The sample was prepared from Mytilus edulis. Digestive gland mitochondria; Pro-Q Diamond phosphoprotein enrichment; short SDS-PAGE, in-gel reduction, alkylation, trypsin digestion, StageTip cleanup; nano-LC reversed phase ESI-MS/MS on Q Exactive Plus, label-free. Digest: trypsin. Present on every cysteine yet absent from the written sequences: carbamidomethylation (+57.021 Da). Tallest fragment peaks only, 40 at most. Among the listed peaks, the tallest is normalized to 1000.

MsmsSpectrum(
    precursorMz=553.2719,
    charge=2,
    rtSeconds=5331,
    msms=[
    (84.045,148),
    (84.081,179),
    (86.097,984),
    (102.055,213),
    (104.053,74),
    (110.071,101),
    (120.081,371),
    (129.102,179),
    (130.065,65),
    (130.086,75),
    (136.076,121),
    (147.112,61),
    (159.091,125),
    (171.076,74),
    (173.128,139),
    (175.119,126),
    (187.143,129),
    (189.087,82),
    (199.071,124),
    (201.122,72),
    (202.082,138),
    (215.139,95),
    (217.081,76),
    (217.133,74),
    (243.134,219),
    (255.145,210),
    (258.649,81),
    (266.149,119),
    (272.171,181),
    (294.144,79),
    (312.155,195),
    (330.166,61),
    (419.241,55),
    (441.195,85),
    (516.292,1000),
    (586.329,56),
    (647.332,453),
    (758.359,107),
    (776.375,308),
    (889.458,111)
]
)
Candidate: ESLEMPFPR (prob. 99%)
Modifications: none
Backbone bonds with an ion: 7 of 8
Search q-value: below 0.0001
Protein match: NAD(P)H oxidase (H2O2-forming) (MEDL_7909, A0A8S3QDP3)
Location: 135-143
Protein's organism: Mytilus edulis
Peak assignments: 175.12 y1+ | 272.17 y2+ | 419.24 y3+ | 516.29 y4+ | 258.65 y4++ | 647.33 y5+ | 776.38 y6+ | 889.46 y7+ | 217.08 b2+ | 330.17 b3+ | 255.15 y2-NH3+ | 758.36 y6-H2O+ | 199.07 b2-H2O+ | 312.16 b3-H2O+ | 441.20 b4-H2O+ | 102.06 a1+ | 189.09 a2+ | 173.13 int. SL-CO | 201.12 int. SL | 215.14 int. LE-CO | 243.13 int. LE | 84.05 imm E-H2O | 86.10 imm L/I | 104.05 imm M | 120.08 imm F